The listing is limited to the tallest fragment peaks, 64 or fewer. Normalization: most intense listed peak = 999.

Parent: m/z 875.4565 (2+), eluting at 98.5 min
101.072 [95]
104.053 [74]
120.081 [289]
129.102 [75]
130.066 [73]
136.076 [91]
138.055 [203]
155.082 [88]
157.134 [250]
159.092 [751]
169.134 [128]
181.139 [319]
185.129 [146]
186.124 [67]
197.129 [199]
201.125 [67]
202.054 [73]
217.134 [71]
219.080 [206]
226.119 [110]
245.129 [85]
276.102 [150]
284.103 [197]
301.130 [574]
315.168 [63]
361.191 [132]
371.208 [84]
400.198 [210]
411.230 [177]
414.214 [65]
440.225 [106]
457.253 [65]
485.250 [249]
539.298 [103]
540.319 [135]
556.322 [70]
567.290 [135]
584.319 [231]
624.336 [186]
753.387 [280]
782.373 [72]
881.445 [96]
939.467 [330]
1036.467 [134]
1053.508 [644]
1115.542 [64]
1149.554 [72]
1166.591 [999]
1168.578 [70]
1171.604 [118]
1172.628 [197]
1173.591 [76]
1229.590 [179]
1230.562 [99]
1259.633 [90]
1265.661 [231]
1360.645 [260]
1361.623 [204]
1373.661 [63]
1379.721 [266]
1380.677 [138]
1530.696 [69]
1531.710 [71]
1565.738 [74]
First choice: AIWNVINWENVTER(+6.02) (99%)
Calculated monoisotopic mass: 1748.8941 Da
Explained intensity: 58%
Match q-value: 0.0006
From protein: Superoxide dismutase [Mn], mitochondrial (SOD2, P04179)
Protein positions: 203-216
Observed mass: 1748.898 Da
Matched peaks: 157.13 -> a2; 159.09 -> W immonium; 181.14 -> y1; 185.13 -> b2; 201.13 -> internal VT; 301.13 -> internal WN; 315.17 -> internal NVT; 371.21 -> b3; 400.20 -> internal WNV; 411.23 -> y3; 414.21 -> internal IWN; 485.25 -> b4; 556.32 -> a5; 567.29 -> b5-17; 584.32 -> b5; 624.34 -> y5; 753.39 -> y6; 939.47 -> y7; 1036.47 -> y8-17; 1053.51 -> y8; 1149.55 -> y9-17; 1166.59 -> y9; 1265.66 -> y10; 1379.72 -> y11

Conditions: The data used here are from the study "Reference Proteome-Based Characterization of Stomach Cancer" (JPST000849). This one is from Homo sapiens. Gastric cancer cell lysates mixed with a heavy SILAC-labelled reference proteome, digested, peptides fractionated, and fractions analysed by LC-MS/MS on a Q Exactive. Experimental condition: strain: SNU-1; material: cells; health: stomach cancer; fraction: fraction 7. Digested with trypsin. Fragmentation was carried out by HCD, with Q Exactive as the instrument.